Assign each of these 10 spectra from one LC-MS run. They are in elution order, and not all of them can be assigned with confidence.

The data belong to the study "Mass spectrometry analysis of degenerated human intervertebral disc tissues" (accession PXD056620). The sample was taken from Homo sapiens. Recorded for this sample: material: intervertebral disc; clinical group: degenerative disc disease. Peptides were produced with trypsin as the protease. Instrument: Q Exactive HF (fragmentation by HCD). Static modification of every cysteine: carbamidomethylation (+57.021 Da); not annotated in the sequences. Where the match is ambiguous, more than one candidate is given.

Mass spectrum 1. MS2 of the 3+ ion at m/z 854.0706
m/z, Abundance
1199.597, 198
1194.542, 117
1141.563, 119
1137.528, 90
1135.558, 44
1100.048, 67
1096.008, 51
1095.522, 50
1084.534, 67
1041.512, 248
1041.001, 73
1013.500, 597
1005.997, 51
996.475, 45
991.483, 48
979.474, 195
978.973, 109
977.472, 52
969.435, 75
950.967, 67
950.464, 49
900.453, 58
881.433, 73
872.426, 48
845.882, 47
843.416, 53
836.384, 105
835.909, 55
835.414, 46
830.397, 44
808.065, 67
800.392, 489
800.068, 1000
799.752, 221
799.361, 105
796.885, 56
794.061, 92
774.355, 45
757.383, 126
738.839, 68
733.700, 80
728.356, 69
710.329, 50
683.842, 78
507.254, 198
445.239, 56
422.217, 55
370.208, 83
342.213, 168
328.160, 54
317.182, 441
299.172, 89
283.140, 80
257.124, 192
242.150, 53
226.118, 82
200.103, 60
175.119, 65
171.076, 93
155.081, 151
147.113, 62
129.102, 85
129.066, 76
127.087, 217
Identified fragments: y1 at 175.119; GPA internal at 226.118; QGA internal at 257.124; GPQ internal at 283.140; GP[+15.9949]K internal at 299.172; y8^2+ at 422.217; y10^2+ at 507.254; y14^2+ at 683.842; b15^2+ at 710.329; y7-18 at 728.356; b16^2+ at 738.839; b17^2+ at 774.355; b8 at 799.361; y8 at 843.416; y19-18^2+ at 872.426; y19^2+ at 881.433; y9 at 900.453; b10 at 969.435; y10-17 at 996.475; y10 at 1013.500; y11 at 1084.534; b12 at 1137.528; y12 at 1141.563; b13 at 1194.542
First choice: GEQGP[+15.9949]KGEP[+15.9949]GPAGPQGAP[+15.9949]GPAGEEGKR
Probability correct: 0.35
Observed mass: 2559.190 Da

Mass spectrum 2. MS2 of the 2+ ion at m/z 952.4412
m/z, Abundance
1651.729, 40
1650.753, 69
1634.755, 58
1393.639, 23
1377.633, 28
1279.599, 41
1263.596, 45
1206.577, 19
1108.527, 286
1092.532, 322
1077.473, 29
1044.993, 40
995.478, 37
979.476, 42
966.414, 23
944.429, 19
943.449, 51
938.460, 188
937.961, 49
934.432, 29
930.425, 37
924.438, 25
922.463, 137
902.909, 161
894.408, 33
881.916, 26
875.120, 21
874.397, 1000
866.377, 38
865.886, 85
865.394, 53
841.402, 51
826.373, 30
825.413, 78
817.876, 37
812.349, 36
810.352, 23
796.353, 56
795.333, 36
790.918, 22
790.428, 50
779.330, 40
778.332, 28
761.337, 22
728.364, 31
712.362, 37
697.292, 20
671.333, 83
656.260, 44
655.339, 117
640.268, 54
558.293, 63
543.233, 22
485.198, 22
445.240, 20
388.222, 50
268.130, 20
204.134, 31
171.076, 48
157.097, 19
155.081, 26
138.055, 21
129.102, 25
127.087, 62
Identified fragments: GP-28 internal at 127.087; a2 at 129.102; GP internal at 155.081; b2 at 157.097; GP[+15.9949] internal at 171.076; y2 at 204.134; P[+15.9949]GP internal at 268.130; y4 at 388.222; y5 at 445.240; P[+15.9949]P[+15.9949]GSN internal at 485.198; y6 at 558.293; y7 at 655.339; y8 at 712.362; y17^2+ at 761.337; b9-17 at 795.333; b9 at 812.349; y18^2+ at 817.876; y9 at 825.413; y19-18^2+ at 865.394; y19-17^2+ at 865.886; y19^2+ at 874.397; y20-17^2+ at 894.408; y20^2+ at 902.909; y10 at 922.463; p-18^2+ at 943.449; y11 at 979.476; y12 at 1092.532; y13 at 1206.577; y14 at 1263.596; y15 at 1377.633; y18 at 1634.755
First choice: VGP[+15.9949]P[+15.9949]GSNGNP[+15.9949]GPP[+15.9949]GPP[+15.9949]GPSGK
Probability correct: 0.55
Also possible: VGP[+15.9949]P[+15.9949]GSNGNPGP[+15.9949]P[+15.9949]GPP[+15.9949]GPSGK (prob. 0.10)
The peaks do not settle the modification site.
Observed mass: 1902.868 Da

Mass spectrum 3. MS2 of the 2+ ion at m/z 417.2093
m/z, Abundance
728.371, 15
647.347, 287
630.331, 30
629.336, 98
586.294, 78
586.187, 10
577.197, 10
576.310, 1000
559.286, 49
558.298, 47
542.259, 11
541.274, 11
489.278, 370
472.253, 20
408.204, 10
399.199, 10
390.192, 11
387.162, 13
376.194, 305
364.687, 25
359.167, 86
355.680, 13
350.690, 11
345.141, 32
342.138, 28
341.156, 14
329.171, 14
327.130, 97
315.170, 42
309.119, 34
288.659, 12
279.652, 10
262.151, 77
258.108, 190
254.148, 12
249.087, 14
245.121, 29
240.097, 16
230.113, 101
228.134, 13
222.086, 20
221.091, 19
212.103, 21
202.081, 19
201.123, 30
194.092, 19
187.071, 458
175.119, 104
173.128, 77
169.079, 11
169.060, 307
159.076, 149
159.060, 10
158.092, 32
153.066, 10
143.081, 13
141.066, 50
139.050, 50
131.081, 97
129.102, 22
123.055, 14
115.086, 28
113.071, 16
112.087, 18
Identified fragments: Imm-R-17 at 112.087; AA-28 internal at 115.086; AA internal at 143.081; y1-17 at 158.092; a2 at 159.076; b2-18 at 169.060; SL-28 internal at 173.128; y1 at 175.119; b2 at 187.071; SL internal at 201.123; NS internal at 202.081; LN internal at 228.134; a3 at 230.113; b3-18 at 240.097; y2-17 at 245.121; b3 at 258.108; y2 at 262.151; y5-18^2+ at 279.652; y5^2+ at 288.659; y6-18^2+ at 315.170; b4-18 at 327.130; b4 at 345.141; y7-18^2+ at 350.690; y3-17 at 359.167; y3 at 376.194; p-18^2+ at 408.204; y4-17 at 472.253; y4 at 489.278; y5-18 at 558.298; y5-17 at 559.286; y5 at 576.310; y6-18 at 629.336; y6 at 647.347
First choice: [+27.9949]-SAASLNSR
Probability correct: 0.85
Observed mass: 832.404 Da | Order not fixed by the main ion series: S1-A2

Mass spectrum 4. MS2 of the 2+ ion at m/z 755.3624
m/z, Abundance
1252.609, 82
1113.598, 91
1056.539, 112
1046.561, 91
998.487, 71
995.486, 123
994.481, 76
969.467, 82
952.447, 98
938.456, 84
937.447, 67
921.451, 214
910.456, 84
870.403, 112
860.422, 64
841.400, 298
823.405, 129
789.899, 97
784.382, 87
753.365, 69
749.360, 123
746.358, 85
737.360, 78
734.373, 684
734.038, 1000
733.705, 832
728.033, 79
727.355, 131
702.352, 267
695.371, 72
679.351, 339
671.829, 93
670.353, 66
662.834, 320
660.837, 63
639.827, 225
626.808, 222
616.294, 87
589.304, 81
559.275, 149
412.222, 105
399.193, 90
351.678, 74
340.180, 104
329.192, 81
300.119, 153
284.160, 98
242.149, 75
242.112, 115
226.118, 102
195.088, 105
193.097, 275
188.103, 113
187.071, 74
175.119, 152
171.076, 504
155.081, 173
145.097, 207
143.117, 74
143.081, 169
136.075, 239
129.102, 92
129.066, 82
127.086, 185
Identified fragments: b2 at 129.066; y1-18 at 129.102; y5 at 559.275; y6 at 616.294; y13^2+ at 626.808; p-18^2+ at 746.358; y8 at 784.382; b9 at 823.405; y9 at 841.400; y10-17 at 952.447; y10 at 969.467; y13 at 1252.609
First choice: AGEP[+15.9949]GLQGPAGP[+15.9949]P[+15.9949]GEK
Probability correct: 0.40
Observed mass: 1508.710 Da

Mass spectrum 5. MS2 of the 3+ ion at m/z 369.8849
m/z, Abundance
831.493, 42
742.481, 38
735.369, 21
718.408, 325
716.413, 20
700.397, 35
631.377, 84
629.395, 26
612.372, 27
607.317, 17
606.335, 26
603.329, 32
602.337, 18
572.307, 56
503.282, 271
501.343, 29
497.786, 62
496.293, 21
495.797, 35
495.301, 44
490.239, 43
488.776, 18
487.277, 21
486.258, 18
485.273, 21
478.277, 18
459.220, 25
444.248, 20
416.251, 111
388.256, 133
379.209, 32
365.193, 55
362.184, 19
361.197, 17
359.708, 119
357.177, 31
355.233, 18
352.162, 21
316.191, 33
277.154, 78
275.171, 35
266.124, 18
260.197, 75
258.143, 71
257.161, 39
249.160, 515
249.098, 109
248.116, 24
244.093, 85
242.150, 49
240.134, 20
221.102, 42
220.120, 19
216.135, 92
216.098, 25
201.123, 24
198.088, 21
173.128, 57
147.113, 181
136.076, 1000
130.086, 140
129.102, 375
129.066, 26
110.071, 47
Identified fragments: y1-18 at 129.102; y1-17 at 130.086; Imm-Y at 136.076; y1 at 147.113; LS-28 internal at 173.128; LS internal at 201.123; N[+0.9840]Q-28 internal at 216.098; SK internal at 216.135; QL internal at 242.150; N[+0.9840]Q internal at 244.093; a2 at 249.160; y2 at 260.197; b2 at 277.154; y5^2+ at 316.191; N[+0.9840]QL internal at 357.177; y6^2+ at 359.708; y3 at 388.256; y7^2+ at 416.251; LSKN[+0.9840] internal at 444.248; SKN[+0.9840]Q internal at 459.220; y4-18 at 485.273; y4-17 at 486.258; y8-18^2+ at 488.776; y8^2+ at 497.786; y4 at 503.282; y5 at 631.377; y6-18 at 700.397; y6 at 718.408; y7 at 831.493
First choice: LYLSKN[+0.9840]QLK
Probability correct: 0.95
Observed mass: 1106.633 Da | Order not fixed by the main ion series: none

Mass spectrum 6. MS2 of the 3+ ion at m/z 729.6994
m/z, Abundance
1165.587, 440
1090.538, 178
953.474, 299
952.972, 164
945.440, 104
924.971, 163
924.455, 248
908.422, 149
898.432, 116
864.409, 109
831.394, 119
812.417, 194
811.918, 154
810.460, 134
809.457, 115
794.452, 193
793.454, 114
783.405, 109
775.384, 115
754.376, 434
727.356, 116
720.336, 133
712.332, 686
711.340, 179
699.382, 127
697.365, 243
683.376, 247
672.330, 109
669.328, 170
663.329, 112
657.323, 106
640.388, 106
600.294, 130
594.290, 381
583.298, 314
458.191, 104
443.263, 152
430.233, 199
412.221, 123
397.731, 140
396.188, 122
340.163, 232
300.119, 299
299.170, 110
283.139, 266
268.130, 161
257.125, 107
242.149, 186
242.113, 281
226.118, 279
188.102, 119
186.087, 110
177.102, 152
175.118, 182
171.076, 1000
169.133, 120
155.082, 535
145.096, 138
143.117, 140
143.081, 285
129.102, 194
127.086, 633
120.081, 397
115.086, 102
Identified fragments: Imm-F at 120.081; a2 at 127.086; y1-18 at 129.102; b2 at 155.082; GPP[+15.9949] internal at 268.130; b3 at 283.139; y3-18 at 299.170; b4 at 340.163; y4-18 at 412.221; y4 at 430.233; y12^2+ at 583.298; y6 at 600.294; y7 at 697.365; y8 at 754.376; y16^2+ at 783.405; y17^2+ at 811.918; y17^2+ isotope at 812.417; y19^2+ at 924.455; y20^2+ at 952.972; y20^2+ isotope at 953.474; y12 at 1165.587
First choice: GPQGPQGPVGFP[+15.9949]GP[+15.9949]KGPP[+15.9949]GP[+15.9949]P[+15.9949]GK
Probability correct: 0.40
Observed mass: 2186.076 Da

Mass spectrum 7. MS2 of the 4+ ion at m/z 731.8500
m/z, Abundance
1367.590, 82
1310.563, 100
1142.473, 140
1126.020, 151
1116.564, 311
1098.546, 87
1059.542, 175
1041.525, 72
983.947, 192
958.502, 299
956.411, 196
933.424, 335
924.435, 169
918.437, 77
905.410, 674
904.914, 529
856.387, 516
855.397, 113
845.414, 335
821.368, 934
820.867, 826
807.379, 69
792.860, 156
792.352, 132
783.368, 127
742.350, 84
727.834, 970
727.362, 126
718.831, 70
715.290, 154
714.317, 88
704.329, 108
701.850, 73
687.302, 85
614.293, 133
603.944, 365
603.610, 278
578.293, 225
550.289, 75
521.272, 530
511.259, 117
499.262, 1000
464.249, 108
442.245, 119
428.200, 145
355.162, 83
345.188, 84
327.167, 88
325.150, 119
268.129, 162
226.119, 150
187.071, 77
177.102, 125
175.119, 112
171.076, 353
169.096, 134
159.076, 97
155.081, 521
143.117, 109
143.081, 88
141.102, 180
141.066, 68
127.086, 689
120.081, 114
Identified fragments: a2 at 127.086; TG-18 internal at 141.066; PA-28 internal at 141.102; P[+15.9949]G-28 internal at 143.081; b2 at 155.081; TG internal at 159.076; PA internal at 169.096; P[+15.9949]G internal at 171.076; y1 at 175.119; GE internal at 187.071; GPA internal at 226.119; b3 at 268.129; b4 at 325.150; TGPA internal at 327.167; y3 at 345.188; PAGE internal at 355.162; y9^2+ at 428.200; y4 at 442.245; PP[+15.9949]GPV internal at 464.249; y5 at 499.262; b6 at 521.272; b7 at 578.293; y19^3+ at 603.610; y19^3+ isotope at 603.944; y6 at 614.293; y15-18^2+ at 718.831; y15^2+ at 727.834; y8 at 742.350; y16^2+ at 792.352; y16^2+ isotope at 792.860; y17^2+ at 820.867; y17^2+ isotope at 821.368; b10 at 845.414; y9 at 855.397; y18^2+ at 856.387; y19^2+ at 904.914; y19^2+ isotope at 905.410; y20^2+ at 933.424; b11 at 958.502; y21^2+ at 983.947; b12 at 1059.542; b13 at 1116.564
First choice: GPP[+15.9949]GPVGPP[+15.9949]GLTGPAGEP[+15.9949]GREGSP[+15.9949]GADGPP[+15.9949]GR
Probability correct: 0.60
Observed mass: 2923.371 Da

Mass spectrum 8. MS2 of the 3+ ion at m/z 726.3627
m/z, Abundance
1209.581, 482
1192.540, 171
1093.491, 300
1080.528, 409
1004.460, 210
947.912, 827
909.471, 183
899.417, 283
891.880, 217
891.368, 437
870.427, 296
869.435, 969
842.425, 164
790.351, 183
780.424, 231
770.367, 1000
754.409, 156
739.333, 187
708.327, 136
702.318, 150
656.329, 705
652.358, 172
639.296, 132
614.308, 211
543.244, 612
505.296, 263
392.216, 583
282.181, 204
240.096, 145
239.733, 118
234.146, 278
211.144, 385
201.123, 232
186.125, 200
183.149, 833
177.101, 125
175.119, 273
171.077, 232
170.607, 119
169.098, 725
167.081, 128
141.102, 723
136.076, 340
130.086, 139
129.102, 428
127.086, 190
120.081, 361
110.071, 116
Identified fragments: Imm-F at 120.081; y1-18 at 129.102; y1-17 at 130.086; IS internal at 201.123; y2 at 234.146; y4 at 392.216; y5 at 505.296; b5 at 543.244; b6-17 at 639.296; y6 at 652.358; b6 at 656.329; b7 at 770.367; y7 at 780.424; b8 at 869.435; y8 at 909.471; y10 at 1080.528; y11-17 at 1192.540; y11 at 1209.581
First choice: LGE[+14.0157]DNINVVEGNEQFISASK
Probability correct: 0.55
Also possible: LGED[+14.0157]NINVVEGNEQFISASK (prob. 0.30)
The peaks do not settle the modification site.
Observed mass: 2176.066 Da

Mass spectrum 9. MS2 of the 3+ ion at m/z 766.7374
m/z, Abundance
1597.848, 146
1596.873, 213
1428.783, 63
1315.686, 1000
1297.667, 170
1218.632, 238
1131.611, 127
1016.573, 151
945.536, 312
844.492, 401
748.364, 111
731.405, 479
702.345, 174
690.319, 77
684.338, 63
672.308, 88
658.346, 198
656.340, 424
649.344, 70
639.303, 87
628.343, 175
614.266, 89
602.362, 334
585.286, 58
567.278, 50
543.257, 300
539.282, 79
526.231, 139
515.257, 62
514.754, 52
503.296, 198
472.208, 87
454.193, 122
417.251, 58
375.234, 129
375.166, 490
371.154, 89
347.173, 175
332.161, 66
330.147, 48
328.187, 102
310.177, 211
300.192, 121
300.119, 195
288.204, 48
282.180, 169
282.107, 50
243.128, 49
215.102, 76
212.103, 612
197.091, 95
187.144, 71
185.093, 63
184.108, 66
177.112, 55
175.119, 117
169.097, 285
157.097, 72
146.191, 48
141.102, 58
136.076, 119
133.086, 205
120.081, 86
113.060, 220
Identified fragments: Imm-Y at 136.076; PA-28 internal at 141.102; PS-28 internal at 157.097; PA internal at 169.097; y1 at 175.119; PN-28 internal at 184.108; PS internal at 185.093; b2-18 at 197.091; PN internal at 212.103; b2 at 215.102; PSD-18 internal at 282.107; PAI internal at 282.180; y2 at 288.204; PSD internal at 300.119; a3 at 300.192; b3-18 at 310.177; b3 at 328.187; YPA internal at 332.161; PSDA internal at 371.154; PNY internal at 375.166; y3 at 375.234; y4 at 503.296; b5 at 539.282; PNYPA internal at 543.257; PSDATL internal at 585.286; y5 at 602.362; y12-18^2+ at 649.344; PNYPAI internal at 656.340; y12^2+ at 658.346; b6-18 at 684.338; b6 at 702.345; y6 at 731.405; y7 at 844.492; y8 at 945.536; y9 at 1016.573; y10 at 1131.611; y11 at 1218.632; y12-18 at 1297.667; y12 at 1315.686; y13 at 1428.783; y15 at 1596.873
First choice: [+27.9949]-VSLPNYPAIPSDATLEVQSLR
Probability correct: 0.85
Observed mass: 2297.190 Da | Order not fixed by the main ion series: V1-S2, P4-N5, P7-A8

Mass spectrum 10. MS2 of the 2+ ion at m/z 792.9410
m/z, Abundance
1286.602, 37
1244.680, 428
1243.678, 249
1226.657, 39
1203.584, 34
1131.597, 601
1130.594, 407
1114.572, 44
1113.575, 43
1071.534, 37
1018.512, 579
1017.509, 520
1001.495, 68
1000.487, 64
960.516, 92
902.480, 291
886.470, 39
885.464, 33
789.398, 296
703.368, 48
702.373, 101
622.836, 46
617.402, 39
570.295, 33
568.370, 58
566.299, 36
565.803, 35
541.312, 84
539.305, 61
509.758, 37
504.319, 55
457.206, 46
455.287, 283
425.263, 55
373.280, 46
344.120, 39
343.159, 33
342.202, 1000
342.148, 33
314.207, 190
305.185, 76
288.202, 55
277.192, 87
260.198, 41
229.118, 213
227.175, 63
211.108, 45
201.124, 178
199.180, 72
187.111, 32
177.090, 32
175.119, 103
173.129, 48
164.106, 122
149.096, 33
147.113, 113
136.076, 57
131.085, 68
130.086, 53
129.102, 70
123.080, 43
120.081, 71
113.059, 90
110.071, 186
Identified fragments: Imm-H at 110.071; Imm-Y at 136.076; y1 at 175.119; LI-28 internal at 199.180; a2 at 201.124; b2-18 at 211.108; LI internal at 227.175; b2 at 229.118; y2 at 288.202; a3 at 314.207; b3 at 342.202; y3 at 425.263; b4 at 455.287; y4 at 539.305; y9^2+ at 565.803; y9^2+ isotope at 566.299; b5 at 568.370; y5 at 702.373; y6 at 789.398; y7-17 at 885.464; y7 at 902.480; y8-17 at 1000.487; y8-17 isotope at 1001.495; y8 at 1017.509; y8 isotope at 1018.512; y9-17 at 1113.575; y9-17 isotope at 1114.572; y9 at 1130.594; y10-17 at 1226.657; y10 at 1243.678
First choice: [+27.9949]-SLILLDLSYNHLR
Probability correct: 0.85
Observed mass: 1583.867 Da | Order not fixed by the main ion series: S1-L2